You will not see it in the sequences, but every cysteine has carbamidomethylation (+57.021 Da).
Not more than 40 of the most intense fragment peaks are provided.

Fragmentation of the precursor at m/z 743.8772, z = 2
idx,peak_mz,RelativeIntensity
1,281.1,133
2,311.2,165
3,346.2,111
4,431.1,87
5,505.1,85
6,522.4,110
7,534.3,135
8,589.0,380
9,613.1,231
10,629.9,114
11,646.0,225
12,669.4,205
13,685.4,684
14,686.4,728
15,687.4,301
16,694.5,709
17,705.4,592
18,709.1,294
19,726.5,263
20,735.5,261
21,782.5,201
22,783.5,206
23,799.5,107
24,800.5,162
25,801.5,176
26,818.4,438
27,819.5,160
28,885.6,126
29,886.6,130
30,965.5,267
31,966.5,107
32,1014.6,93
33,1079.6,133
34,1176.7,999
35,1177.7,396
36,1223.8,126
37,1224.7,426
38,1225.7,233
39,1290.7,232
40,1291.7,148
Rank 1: VPNPNFLGNCNIK (prob. 99%)
Share of listed intensity explained: 54%
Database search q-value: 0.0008
Source protein: SWI/SNF global transcription activator complex subunit SWP82 (SWP82, P43554)
Protein positions: 548-560
Organism: Saccharomyces cerevisiae
Residues the ladder does not order: G8-N9, C10-K13
Fragment annotation:
534.3 y(4)+
705.4 y(6)+
818.4 y(7)+
965.5 y(8)+
1079.6 y(9)+
1176.7 y(10)+
589.0 y(10)++
1290.7 y(11)+
646.0 y(11)++
694.5 y(12)++
311.2 b(3)+
522.4 b(5)+
669.4 b(6)+
782.5 b(7)+
801.5 y(7)-NH3+
819.5 y(7)+ isotope
966.5 y(8)+ isotope
1177.7 y(10)+ isotope
1291.7 y(11)+ isotope

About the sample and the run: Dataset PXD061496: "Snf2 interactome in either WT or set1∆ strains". Sample origin: Saccharomyces cerevisiae. Sample details: material: Snf2-GFP affinity purification; extract: GFP nanobody pull-down, in-gel trypsin digest. The digestion used trypsin. Mass spectrometer used: Orbitrap Fusion. The fragment scans are low resolution (about ±0.5 m/z).